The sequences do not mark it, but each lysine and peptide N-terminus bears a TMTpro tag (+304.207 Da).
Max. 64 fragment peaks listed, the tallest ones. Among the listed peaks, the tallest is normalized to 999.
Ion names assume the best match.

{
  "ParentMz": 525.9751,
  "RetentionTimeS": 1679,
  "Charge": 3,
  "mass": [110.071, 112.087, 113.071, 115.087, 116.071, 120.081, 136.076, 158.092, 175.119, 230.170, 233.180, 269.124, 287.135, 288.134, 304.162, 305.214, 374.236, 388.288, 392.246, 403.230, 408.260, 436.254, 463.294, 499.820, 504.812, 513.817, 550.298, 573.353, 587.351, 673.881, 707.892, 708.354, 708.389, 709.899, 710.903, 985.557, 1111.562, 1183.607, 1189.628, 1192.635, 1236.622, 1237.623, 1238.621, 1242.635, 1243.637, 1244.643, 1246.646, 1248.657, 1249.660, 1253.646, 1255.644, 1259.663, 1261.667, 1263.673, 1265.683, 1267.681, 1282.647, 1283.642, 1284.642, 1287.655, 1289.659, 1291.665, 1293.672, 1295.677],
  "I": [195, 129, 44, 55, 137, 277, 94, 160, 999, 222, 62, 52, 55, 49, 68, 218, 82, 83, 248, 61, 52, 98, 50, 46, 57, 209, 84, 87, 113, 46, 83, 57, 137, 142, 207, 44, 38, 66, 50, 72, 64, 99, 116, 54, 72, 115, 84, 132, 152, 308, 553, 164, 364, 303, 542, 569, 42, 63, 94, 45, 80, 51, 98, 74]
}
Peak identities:
112.087: imm. R-NH3
120.081: imm. F
158.092: y1-NH3
175.119: y1
287.135: y2-NH3
304.162: y2
305.214: tag ion
403.230: y3
408.260: a1
436.254: b1
463.294: b3^2
504.812: b4-H2O^2
513.817: b4^2
550.298: y4
587.351: b5^2
Peptide call: MKGTFVER - very strong, 99%
Formula: C58[13C]14H120N14[15N]4O18S | Explained intensity: 28% | Backbone bonds with an ion: 6 of 7 | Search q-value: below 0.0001 | Neutral mass: 1574.903 Da

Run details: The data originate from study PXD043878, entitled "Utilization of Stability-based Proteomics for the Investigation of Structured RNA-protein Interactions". Biological source: Homo sapiens. Conditions of this sample: strain: LNCaP; material: nuclear lysate. Cleavage enzyme: trypsin. For these measurements the instrument was Orbitrap Exploris 480 and fragmentation was done by HCD.